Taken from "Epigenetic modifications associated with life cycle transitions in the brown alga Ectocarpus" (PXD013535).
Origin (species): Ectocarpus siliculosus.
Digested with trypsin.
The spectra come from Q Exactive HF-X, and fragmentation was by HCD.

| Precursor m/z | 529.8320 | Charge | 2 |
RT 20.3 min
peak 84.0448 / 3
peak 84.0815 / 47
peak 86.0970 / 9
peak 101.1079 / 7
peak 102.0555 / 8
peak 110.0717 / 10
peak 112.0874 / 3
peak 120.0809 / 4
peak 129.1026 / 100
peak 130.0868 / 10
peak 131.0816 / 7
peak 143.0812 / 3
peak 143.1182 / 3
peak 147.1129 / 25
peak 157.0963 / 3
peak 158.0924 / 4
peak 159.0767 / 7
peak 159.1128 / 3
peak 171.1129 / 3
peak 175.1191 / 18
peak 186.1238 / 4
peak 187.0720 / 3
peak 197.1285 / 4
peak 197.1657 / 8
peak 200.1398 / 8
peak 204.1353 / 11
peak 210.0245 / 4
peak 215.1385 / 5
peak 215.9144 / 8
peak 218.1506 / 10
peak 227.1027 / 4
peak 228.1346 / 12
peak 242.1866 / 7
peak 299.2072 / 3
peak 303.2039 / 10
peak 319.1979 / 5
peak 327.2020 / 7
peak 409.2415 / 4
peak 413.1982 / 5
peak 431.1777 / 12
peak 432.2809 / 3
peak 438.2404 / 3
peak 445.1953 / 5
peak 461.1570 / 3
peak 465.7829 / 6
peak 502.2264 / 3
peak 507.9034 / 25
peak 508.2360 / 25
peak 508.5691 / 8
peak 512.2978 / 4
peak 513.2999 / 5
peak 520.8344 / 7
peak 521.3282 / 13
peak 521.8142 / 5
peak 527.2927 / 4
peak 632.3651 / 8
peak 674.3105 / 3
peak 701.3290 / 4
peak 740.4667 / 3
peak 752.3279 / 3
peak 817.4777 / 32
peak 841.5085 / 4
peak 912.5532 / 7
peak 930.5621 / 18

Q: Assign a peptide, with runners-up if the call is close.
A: KLGKAELTAK
Reliability: 0.99
Lower-ranked matches: none

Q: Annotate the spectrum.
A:
- y1, 147.11
- y2, 218.15
- y3, 319.20
- y4, 432.28
- y6, 632.37
- y8, 817.48
- y8(2+), 409.24
- y9, 930.56
- y9(2+), 465.78
- b2, 242.19
- b3, 299.21
- b7, 740.47
- b8, 841.51
- b9, 912.55
- y1-18, 129.10
- y1-17, 130.09
- y2-18, 200.14
- a1, 101.11
- p-18(2+), 520.83
- E-18 immonium, 84.04
- K-17 immonium, 84.08
- L/I immonium, 86.10
- E immonium, 102.06

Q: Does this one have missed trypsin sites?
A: 2, located after K1 and K4.

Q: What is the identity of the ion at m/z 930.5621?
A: mz=930.5621; ion=y9; description=the last 9 residues (LGKAELTAK), charge 1+

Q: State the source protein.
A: Ribosomal protein L35, isoform CRA_b (Esi_0026_0025, D8LJI2), residues 11 to 20.

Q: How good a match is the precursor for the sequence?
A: From the calculated m/z, 529.8320, an error of -0.1 ppm follows.